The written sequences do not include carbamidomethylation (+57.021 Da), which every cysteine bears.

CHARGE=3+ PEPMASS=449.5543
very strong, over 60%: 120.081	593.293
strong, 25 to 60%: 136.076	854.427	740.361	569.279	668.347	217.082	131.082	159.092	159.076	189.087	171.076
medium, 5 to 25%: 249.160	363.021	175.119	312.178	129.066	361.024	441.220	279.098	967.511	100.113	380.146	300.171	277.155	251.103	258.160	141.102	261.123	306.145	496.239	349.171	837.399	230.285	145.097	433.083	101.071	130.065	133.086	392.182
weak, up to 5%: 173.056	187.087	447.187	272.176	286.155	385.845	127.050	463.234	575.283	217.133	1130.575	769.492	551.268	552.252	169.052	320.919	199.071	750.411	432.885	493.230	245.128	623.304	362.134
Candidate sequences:
* TDYLWVQEHR | 0.99
Molecular formula: C61H87N17O18 | Theoretical neutral mass: 1345.6415 Da | Backbone bonds with an ion: 9 of 9 | Order taken from the database: none
Peak labels: 136.076 is imm. Y | 854.427 is y_6 | 569.279 is y_4 | 668.347 is y_5 | 217.082 is b_2 | 159.092 is imm. W | 189.087 is a_2 | 175.119 is y_1 | 312.178 is y_2 | 441.220 is y_3 | 967.511 is y_7 | 380.146 is b_3 | 837.399 is y_6-NH3 | 101.071 is imm. Q | 392.182 is internal DYL | 463.234 is internal YLW | 1130.575 is y_8 | 551.268 is y_4-H2O | 552.252 is y_4-NH3 | 199.071 is b_2-H2O | 493.230 is b_4 | 623.304 is y_9++ | 362.134 is b_3-H2O

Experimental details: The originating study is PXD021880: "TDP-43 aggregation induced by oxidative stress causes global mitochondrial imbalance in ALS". The sample derives from Mus musculus. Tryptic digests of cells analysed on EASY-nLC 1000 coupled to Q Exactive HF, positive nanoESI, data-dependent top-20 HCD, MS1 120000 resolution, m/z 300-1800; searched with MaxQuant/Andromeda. The protease here was trypsin. Tandem mass spectra were obtained on Q Exactive HF. Fragment m/z values are singly charged equivalents where a charge could be assigned, and as recorded otherwise.